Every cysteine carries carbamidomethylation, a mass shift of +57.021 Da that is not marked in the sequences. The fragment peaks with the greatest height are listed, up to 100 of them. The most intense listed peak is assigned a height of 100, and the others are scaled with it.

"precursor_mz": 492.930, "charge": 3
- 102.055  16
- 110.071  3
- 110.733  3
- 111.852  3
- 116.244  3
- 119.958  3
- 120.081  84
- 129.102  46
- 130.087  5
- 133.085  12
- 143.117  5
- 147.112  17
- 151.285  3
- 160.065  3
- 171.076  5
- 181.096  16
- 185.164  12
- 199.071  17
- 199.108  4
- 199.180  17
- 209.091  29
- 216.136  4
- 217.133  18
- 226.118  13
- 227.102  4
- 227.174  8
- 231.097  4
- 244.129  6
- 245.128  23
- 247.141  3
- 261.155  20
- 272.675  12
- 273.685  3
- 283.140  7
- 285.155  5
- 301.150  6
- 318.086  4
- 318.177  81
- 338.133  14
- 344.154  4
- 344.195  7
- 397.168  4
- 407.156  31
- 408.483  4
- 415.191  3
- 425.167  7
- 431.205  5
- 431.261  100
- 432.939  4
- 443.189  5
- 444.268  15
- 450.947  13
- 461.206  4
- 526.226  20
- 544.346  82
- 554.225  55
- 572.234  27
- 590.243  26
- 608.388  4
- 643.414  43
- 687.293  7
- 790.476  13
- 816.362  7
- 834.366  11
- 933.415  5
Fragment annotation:
- 431.26: y4
- 120.08: immonium F
- 544.35: y5
- 318.18: y3
- 129.10: y1-H2O
- 643.41: y6
- 209.09: b2-H2O
- 572.23: b5-H2O
- 590.24: b5
- 245.13: internal FP
- 261.16: y2
- 217.13: internal FP-CO
- 147.11: y1
- 199.18: internal IL-CO
- 102.06: a1
- 444.27: y8 2+
- 338.13: b3-H2O
- 790.48: y7
- 272.68: y5 2+
- 834.37: b7
- 227.17: internal IL
- 425.17: b4-H2O
- 344.20: internal PFV
- 687.29: b6
- 816.36: b7-H2O
- 301.15: y3-NH3
- 244.13: y2-NH3
- 285.16: internal LGN
- 130.09: y1-NH3
- 227.10: b2
- 199.11: a2
- 216.14: y4 2+
- 247.14: internal FV
Top candidate: EPESFPFVILGNK (confident)
Modifications: none
Chemical formula: C70H105N15O20
Calculated mass: 1475.7660 Da
Bonds covered: 9 of 12
Measured neutral mass: 1475.768 Da
Order not fixed by the main ion series: E1-P2, E3-F5

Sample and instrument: The biological source of the sample is Homo sapiens. Recorded for this sample: material: colorectal tissue, microdissected cells (FFPE); clinical group: adenoma. Enzyme used for proteolysis: trypsin. The data were collected using HCD fragmentation.